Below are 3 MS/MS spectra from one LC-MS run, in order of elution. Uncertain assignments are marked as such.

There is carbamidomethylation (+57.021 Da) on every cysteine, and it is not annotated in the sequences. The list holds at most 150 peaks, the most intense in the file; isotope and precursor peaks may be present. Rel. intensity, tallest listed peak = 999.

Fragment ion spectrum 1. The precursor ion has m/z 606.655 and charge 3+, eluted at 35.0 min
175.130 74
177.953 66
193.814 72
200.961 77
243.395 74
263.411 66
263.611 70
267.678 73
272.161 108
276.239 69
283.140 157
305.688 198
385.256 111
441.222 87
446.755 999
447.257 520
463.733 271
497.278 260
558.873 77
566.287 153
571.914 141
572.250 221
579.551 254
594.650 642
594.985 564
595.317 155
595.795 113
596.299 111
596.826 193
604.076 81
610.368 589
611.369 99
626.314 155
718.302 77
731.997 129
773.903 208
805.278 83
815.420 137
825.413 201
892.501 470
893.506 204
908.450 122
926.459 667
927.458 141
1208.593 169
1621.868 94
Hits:
1. VATPEQQATPGQPQPIR, probability 40%
Fragment annotation: 446.755 = y8(2+), 926.459 = b9, 610.368 = y5, 447.257 = y8(2+) 13C, 892.501 = y8, 497.278 = y9(2+), 773.903 = y14(2+), 893.506 = y8 13C, 825.413 = b8, 305.688 = y5(2+), 596.826 = y11(2+), 1208.593 = b12, 283.140 = internal PGQ, 626.314 = b6, 927.458 = b9 13C, 815.420 = y15-H2O(2+), 908.450 = b9-H2O, 385.256 = y3, 272.161 = b3, 611.369 = y5 13C

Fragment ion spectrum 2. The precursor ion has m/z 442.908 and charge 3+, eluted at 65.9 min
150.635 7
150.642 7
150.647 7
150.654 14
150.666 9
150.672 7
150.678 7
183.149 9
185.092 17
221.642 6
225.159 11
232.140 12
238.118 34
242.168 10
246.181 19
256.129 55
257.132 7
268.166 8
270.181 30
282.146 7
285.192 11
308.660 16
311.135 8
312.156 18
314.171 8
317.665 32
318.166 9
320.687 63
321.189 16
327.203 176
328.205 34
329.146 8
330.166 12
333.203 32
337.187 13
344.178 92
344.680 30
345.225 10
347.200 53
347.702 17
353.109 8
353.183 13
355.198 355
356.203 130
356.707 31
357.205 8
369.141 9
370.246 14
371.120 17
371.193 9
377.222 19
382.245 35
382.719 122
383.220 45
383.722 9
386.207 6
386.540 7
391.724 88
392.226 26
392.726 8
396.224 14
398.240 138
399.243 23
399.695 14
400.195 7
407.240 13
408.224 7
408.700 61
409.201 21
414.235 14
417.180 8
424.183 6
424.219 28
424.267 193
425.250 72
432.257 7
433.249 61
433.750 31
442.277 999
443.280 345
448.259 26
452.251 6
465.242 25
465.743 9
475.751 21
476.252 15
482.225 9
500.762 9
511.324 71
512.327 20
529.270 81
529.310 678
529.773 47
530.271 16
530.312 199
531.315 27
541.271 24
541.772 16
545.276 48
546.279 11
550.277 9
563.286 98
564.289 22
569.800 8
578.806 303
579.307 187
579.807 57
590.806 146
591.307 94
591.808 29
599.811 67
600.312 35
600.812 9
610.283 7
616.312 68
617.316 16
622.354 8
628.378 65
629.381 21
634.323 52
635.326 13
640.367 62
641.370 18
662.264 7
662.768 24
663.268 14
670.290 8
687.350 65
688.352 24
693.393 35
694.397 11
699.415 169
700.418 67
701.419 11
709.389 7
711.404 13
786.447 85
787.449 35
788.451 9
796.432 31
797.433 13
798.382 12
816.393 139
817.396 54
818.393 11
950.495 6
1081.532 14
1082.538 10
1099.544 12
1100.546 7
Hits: not identified

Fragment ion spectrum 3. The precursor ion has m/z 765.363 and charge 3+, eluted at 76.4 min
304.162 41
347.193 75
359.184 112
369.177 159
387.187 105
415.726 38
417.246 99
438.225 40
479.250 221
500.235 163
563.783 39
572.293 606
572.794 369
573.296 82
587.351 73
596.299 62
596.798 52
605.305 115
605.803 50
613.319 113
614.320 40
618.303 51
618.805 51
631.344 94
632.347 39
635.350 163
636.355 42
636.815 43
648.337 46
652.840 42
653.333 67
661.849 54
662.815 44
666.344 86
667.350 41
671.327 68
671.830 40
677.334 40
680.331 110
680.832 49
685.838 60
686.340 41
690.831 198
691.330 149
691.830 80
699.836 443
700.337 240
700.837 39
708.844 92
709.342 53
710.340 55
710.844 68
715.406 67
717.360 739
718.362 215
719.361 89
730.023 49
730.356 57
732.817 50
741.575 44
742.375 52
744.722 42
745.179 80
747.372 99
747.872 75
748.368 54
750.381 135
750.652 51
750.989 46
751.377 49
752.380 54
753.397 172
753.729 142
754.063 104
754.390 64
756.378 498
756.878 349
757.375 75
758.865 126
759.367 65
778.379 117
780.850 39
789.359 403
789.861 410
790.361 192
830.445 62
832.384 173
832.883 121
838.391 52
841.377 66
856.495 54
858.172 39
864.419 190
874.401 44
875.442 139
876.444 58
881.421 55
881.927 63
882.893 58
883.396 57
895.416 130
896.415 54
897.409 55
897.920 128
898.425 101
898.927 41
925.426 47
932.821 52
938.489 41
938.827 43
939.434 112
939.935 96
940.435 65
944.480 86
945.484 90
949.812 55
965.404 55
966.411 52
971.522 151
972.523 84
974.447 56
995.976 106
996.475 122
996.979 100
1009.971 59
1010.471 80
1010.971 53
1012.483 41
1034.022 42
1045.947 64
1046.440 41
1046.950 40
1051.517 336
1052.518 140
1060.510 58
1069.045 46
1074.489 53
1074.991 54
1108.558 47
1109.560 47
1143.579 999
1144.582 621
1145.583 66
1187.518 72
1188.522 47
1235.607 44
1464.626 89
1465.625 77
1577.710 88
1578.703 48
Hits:
1. AAEDIIN(-17.03)GASFDYNLPCIAEK, probability 70%
Fragment annotation: 717.360 = y6, 718.362 = y6 13C, 500.235 = b5, 897.920 = y16(2+), 613.319 = b6, 359.184 = y6(2+), 898.425 = y16(2+) 13C, 945.484 = y8 13C, 719.361 = y6 13C2, 1464.626 = b14, 1577.710 = b15, 944.480 = y8, 1465.625 = b14 13C, 347.193 = y3, 1187.518 = b12, 841.377 = y15(2+), 830.445 = y7, 710.340 = b7, 838.391 = b9, 1578.703 = b15 13C, 1188.522 = b12 13C, 925.426 = b10, 898.927 = y16(2+) 13C2, 614.320 = b6 13C, 415.726 = y7(2+)

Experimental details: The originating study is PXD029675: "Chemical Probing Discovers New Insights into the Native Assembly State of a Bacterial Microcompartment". This sample is of Salmonella enterica subsp. enterica serovar Typhimurium str. LT2 origin. Chemical probes were used to study the native assembly state of a bacterial microcompartment from Salmonella typhimurium LT2. Purified microcompartments were cross-linked with DSSO and analysed by cross-linking mass spectrometry to map protein-protein interactions among shell and cargo proteins. The runs are search results of one cross-linked sample acquired with different fragmentation strategies. The sample: strain: LT2; treatment: DSSO cross-linker. Enzymatic digestion was performed using trypsin. Spectra from Orbitrap Fusion Lumos, fragmentation method CID.